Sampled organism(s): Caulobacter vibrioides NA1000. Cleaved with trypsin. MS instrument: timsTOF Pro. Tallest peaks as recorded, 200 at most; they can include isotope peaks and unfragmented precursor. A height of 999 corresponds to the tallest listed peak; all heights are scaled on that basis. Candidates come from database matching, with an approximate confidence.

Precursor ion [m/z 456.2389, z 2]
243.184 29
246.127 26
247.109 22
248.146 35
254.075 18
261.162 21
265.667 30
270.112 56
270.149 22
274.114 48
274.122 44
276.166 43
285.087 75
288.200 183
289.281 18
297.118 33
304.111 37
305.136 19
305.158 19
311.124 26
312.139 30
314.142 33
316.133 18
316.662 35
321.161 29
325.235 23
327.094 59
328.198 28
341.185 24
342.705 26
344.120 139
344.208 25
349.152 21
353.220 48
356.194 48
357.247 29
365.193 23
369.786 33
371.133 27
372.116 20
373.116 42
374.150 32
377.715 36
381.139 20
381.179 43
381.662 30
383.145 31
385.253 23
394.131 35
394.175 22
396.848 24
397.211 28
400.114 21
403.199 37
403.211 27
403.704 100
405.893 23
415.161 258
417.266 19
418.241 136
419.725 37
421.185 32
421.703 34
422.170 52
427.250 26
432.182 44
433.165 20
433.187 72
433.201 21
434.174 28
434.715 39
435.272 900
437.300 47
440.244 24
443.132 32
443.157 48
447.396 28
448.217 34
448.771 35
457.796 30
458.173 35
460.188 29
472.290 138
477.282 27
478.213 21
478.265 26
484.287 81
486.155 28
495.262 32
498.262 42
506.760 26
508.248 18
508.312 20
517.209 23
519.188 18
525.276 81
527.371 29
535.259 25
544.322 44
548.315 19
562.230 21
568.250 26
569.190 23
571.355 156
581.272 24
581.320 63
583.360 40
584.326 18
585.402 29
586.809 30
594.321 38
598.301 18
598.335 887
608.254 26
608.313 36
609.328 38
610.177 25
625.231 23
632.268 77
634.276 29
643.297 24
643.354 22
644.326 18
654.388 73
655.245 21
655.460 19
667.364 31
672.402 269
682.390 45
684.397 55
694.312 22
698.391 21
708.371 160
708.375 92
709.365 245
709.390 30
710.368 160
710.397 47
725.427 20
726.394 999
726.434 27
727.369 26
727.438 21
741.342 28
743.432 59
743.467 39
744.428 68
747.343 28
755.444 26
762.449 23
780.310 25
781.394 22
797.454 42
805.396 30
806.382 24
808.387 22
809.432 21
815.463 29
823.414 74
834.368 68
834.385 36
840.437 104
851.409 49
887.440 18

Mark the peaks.
y(2) +LR 288.20; y(3) +F 435.27; y(4) +Y 598.34; y(5) +Q 726.39; y(6) +N 840.44; b(3) +ANQ 314.14; y(3)-NH3 418.24; y(5)-NH3 709.37; y(6)-NH3 823.41; b(3)-NH3 297.12; internal FL 261.16; y(5)-NH3 iso1 710.37

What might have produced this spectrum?
ANQYFLR
Confidence in the match: 99%
Alternative assignments: -